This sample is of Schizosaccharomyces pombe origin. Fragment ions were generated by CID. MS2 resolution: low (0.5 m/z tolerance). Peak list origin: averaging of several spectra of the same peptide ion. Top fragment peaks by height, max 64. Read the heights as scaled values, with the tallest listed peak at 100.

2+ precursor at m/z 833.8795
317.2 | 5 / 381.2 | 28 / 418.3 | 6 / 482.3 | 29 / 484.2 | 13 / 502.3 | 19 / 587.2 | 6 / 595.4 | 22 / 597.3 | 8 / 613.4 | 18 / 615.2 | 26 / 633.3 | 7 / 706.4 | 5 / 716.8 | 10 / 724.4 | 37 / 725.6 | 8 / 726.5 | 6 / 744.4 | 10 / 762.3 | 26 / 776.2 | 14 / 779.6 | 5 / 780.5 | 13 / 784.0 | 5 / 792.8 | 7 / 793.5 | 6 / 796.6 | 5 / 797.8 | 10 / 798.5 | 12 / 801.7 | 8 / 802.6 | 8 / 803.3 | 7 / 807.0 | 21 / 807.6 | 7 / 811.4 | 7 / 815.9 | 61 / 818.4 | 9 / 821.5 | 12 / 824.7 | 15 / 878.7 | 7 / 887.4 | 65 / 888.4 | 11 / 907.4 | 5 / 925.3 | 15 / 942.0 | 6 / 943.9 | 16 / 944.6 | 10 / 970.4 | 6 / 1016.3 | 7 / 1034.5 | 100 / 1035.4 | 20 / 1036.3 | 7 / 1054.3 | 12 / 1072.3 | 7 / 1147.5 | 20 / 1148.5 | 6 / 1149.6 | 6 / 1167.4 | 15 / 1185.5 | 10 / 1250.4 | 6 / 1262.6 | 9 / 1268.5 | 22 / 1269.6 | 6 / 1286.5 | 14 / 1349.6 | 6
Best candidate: ESTSDIFYELTSM(ox)K
ID confidence: high
Not ruled out: none found
Elemental formula: C72H111N15O28S
Calculated mass: 1665.7444 Da
Intensity explained: 57%
Protein: V-type proton ATPase catalytic subunit A (vma1, P31406)
Taxon: Schizosaccharomyces pombe
Order taken from the database: E1-T3, S12-K14
Ion assignments:
| m/z | ion |
|---|---|
| 381.2 | y3 |
| 482.3 | y4 |
| 595.4 | y5 |
| 724.4 | y6 |
| 887.4 | y7 |
| 1034.5 | y8 |
| 1147.5 | y9 |
| 1262.6 | y10 |
| 1349.6 | y11 |
| 633.3 | b6 |
| 780.5 | b7 |
| 1072.3 | b9 |
| 1185.5 | b10 |
| 1286.5 | b11 |
| 706.4 | y6-H2O |
| 502.3 | b5-H2O |
| 615.2 | b6-H2O |
| 762.3 | b7-H2O |
| 925.3 | b8-H2O |
| 1268.5 | b11-H2O |
| 725.6 | y6 iso1 |
| 888.4 | y7 iso1 |
| 1035.4 | y8 iso1 |
| 1148.5 | y9 iso1 |
| 1269.6 | b11-H2O iso1 |